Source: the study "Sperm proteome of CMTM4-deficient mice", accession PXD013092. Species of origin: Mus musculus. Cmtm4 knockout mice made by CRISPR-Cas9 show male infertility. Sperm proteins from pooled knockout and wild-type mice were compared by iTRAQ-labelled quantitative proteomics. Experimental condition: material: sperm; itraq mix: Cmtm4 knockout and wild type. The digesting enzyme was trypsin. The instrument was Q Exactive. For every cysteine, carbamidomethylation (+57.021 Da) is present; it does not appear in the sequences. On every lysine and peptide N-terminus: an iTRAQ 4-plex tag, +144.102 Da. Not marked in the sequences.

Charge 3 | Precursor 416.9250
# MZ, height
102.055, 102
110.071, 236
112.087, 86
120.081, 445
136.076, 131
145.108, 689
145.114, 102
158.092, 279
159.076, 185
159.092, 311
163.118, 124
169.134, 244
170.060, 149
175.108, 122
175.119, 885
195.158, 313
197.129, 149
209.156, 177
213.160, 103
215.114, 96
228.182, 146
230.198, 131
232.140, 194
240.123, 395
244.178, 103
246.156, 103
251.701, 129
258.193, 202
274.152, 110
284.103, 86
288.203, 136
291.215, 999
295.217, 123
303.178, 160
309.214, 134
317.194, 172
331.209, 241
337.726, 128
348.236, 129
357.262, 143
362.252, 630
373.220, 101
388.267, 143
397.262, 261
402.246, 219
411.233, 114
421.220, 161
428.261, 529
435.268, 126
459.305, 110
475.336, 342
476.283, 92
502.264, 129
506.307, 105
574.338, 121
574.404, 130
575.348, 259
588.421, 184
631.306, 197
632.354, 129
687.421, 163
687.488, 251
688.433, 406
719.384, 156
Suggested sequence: KISGFPVGR 99%
Modified residues: only the fixed ones
Elemental formula: C52[13C]6H97N15[15N]2O13
Matched intensity: 31%
Cleavages seen: 8 of 8
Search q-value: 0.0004
Protein match: L-lactate dehydrogenase C chain (Ldhc, P00342)
Residues: 149-157
Protein's organism: Mus musculus
Measured neutral mass: 1247.753 Da
Cleavage: one end was not made by the enzyme
Order not fixed by the main ion series: none
Ion assignments:
  175.119 y(1)+ +R
  232.140 y(2)+ +G
  331.209 y(3)+ +V
  428.261 y(4)+ +P
  632.354 y(6)+ +GF
  719.384 y(7)+ +S
  209.156 b(1)++ +K
  309.214 b(3)++ +IS
  337.726 b(4)++ +G
  158.092 y(1)-NH3+
  215.114 y(2)-NH3+
  411.233 y(4)-NH3+
  112.087 immonium R-NH3
  120.081 immonium F
  145.108 whole tag